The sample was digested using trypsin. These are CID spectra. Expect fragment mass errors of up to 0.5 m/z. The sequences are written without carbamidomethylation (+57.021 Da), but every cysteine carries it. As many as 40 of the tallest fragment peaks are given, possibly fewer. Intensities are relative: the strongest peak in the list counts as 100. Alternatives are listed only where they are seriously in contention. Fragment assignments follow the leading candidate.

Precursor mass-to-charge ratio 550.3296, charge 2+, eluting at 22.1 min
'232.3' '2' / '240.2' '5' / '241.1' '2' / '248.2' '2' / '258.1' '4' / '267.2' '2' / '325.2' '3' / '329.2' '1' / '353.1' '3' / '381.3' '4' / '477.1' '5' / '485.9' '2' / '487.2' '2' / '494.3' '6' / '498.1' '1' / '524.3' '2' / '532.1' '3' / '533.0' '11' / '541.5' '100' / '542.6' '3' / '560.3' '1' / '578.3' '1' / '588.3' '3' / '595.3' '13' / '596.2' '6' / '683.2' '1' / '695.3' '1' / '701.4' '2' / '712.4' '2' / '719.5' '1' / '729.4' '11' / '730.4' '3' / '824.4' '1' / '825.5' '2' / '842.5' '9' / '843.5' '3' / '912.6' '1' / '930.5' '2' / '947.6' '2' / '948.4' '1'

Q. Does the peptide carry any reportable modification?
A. Yes. Modification entry: a heavy SILAC label on K4 and a heavy SILAC label on K9.

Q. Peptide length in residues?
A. 9 residues in total.

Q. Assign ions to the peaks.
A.
ion	m/z
y2 +NK[+6.0201]	267.2
y3 +N	381.3
y4 +L	494.3
y5 +T	595.3
y6 +K[+6.0201]	729.4
y7 +I	842.5
b2 +EQ	258.1
b2-H2O	240.2
b3-H2O	353.1
b5-H2O	588.3
p-H2O^2	541.5
y5 iso1	596.2
y6 iso1	730.4
y7 iso1	843.5

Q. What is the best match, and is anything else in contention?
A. EQIK[+6.0201]TLNNK[+6.0201]
How sure: 99%

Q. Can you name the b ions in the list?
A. b2.